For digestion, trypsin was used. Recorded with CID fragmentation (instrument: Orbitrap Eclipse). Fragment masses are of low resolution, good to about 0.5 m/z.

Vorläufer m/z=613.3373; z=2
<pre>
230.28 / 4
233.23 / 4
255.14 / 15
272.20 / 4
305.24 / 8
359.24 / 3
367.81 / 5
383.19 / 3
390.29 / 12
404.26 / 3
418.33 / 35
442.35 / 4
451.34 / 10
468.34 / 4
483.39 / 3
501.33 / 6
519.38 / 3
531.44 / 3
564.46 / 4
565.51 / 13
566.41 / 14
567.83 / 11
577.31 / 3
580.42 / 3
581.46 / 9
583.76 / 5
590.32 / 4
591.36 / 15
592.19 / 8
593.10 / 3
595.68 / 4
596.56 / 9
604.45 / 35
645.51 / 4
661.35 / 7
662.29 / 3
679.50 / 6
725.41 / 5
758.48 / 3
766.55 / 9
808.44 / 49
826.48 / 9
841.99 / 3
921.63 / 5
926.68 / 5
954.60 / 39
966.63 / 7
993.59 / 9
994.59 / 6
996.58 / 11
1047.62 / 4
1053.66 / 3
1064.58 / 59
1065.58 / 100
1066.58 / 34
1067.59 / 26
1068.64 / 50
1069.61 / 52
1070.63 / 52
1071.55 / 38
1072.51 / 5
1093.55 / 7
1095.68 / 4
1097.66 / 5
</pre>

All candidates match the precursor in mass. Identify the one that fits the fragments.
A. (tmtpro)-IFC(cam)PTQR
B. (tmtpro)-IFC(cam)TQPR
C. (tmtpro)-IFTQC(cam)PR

Which one? B, (tmtpro)-IFC(cam)TQPR.

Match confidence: 90%
Interpreted peaks: y6 = 808.44, b5 = 954.60, b1 = 418.33, p-18^2 = 604.45, y2-17 = 255.14, b2 = 565.51, a1 = 390.29, b4 = 826.48, y5 = 661.35, y4 = 501.33, b3 = 725.41, y2 = 272.20, y3-17 = 383.19, y5+i = 662.29, y4-18 = 483.39